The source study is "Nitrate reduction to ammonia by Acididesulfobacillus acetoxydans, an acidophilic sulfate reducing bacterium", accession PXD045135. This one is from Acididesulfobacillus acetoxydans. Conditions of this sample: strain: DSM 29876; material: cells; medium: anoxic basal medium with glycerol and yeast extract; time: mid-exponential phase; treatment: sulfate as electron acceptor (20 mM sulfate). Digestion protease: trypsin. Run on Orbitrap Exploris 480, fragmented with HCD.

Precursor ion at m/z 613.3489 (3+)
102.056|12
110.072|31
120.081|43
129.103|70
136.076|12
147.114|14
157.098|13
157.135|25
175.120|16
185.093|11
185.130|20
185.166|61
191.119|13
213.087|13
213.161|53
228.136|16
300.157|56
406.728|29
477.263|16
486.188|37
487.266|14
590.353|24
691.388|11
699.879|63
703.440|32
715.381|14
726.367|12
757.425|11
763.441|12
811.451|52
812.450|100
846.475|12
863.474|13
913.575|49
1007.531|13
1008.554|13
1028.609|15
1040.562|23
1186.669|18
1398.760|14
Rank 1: IVINPDSADPIILDSKK
Chance of being right: 0.99
Modified residues: none; Monoisotopic mass: 1837.0197 Da; Cleavages seen: 9 of 16; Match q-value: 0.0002; Species: Acididesulfobacillus acetoxydans; Residues whose order the peaks leave open: I1-V2, I3-N4, P5-D6, S7-A8, P10-I11, D14-K16
Marked peaks: 129.103 -> y1-18, 699.879 -> y13^2+, 185.166 -> a2, 213.161 -> b2, 913.575 -> y8, 486.188 -> int PDSAD, 703.440 -> y6, 590.353 -> y5, 1186.669 -> y11, 477.263 -> y4, 1028.609 -> y9, 1398.760 -> y13, 147.114 -> y1, 846.475 -> b16^2+